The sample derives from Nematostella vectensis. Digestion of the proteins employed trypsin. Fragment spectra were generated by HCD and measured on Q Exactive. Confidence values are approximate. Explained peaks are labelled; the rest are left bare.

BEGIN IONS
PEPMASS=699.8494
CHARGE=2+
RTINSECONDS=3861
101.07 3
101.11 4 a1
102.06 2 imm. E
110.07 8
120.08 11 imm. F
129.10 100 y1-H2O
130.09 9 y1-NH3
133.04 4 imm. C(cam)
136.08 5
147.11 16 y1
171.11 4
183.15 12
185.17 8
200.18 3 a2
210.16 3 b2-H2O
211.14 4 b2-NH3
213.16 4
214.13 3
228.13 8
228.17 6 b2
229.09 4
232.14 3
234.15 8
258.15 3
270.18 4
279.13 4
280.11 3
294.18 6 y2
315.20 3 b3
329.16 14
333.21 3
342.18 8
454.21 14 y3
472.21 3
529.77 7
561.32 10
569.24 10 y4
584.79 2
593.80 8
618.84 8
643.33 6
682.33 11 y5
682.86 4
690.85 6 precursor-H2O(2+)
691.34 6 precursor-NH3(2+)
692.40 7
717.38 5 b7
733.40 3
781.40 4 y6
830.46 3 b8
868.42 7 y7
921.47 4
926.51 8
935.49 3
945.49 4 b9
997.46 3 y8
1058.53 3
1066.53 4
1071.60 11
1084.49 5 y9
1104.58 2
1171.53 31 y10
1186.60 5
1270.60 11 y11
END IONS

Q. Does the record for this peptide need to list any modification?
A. Yes. To be listed: carbamidomethylation on C10.

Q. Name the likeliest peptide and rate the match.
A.
  KVSSESVIDC[+57.0215]FK - 0.99

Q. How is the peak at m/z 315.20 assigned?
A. For m/z 315.20, the assignment is b3: the first 3 residues (KVS), charge 1+.

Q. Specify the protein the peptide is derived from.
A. EF-hand domain-containing protein (NEMVEDRAFT_v1g106088, A7S688), residues 79 to 90.

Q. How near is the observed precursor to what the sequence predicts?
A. Theoretical m/z 699.8503; mass error -1.3 ppm.

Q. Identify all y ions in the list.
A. y1, y2, y3, y4, y5, y6, y7, y8, y9, y10 and y11.